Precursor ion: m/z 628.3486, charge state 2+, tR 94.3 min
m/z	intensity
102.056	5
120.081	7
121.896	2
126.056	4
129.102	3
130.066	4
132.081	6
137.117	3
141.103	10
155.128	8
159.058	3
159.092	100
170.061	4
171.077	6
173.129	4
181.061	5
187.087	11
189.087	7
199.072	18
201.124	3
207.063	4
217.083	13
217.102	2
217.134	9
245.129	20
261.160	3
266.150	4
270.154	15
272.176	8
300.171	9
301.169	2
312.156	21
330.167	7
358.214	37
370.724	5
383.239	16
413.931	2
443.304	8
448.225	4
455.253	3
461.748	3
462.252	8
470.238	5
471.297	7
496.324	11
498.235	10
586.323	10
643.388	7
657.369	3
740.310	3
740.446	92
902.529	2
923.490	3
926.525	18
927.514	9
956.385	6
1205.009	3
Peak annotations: y1 at 155.128 | y2 at 270.154 | y3 at 383.239 | y4 at 496.324 | y5 at 643.388 | y6 at 740.446 | y6 2+ at 370.724 | y7 at 926.525 | b2 at 217.083 | b3 at 330.167 | y1-H2O at 137.117 | y7-NH3 2+ at 455.253 | b2-H2O at 199.072 | b3-H2O at 312.156 | b4-H2O at 498.235 | a1 at 102.056 | a2 at 189.087 | int SL-CO at 173.129 | int SL at 201.124 | int PF-CO at 217.134 | int PF at 245.129 | int FL at 261.160 | int LW-CO at 272.176 | int LW at 300.171 | int PFL at 358.214 | int PFLI at 471.297 | int PFLID at 586.323 | imm F at 120.081 | imm W at 159.092
Interpretation: ESLWPFLIDK[+8.0142], probability 99%
Modified residues: a heavy SILAC label on K10
Formula: C55[13C]6H90N10[15N]2O16
Theoretical neutral mass: 1254.6740 Da
Error: +6.9 ppm
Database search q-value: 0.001
Taxon: Homo sapiens
Neutral mass: 1254.683 Da
Stretches of unproven order: E1-S2

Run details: The sample was sourced from Homo sapiens. Sample conditions: strain: SNU-16; material: cells; health: stomach cancer; fraction: fraction 6. The proteins were cleaved with trypsin. Instrument used: Q Exactive. Fragmentation used: HCD.